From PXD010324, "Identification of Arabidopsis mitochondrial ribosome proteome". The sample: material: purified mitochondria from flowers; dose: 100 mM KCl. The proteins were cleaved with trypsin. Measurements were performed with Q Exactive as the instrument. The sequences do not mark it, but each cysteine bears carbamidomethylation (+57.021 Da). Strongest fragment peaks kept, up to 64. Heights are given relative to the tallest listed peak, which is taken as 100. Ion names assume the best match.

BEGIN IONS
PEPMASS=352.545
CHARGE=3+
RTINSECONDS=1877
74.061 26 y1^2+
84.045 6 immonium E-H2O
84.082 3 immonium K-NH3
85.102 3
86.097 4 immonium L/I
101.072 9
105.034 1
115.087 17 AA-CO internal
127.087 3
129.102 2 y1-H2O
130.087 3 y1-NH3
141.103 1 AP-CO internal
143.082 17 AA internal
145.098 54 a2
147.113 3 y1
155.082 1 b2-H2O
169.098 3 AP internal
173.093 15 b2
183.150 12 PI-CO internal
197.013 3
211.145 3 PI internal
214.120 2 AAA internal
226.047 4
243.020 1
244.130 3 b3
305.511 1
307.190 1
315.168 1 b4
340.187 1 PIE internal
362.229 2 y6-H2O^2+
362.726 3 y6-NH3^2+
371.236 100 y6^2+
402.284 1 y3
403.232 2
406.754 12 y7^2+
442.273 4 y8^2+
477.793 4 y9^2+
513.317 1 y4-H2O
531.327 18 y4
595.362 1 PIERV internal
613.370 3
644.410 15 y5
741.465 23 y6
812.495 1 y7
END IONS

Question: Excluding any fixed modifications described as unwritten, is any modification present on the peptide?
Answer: No, nothing to report.

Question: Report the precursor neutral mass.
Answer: Mass (neutral) 1054.613 Da, computed as (m/z − 1.00728) × 3.

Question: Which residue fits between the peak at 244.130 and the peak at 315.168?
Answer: A difference of 71.038 is observed; it matches alanine (A), residue mass 71.037.

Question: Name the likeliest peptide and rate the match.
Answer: TAAAPIERVK [almost certain]

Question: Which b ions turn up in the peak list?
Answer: b2, b3 and b4.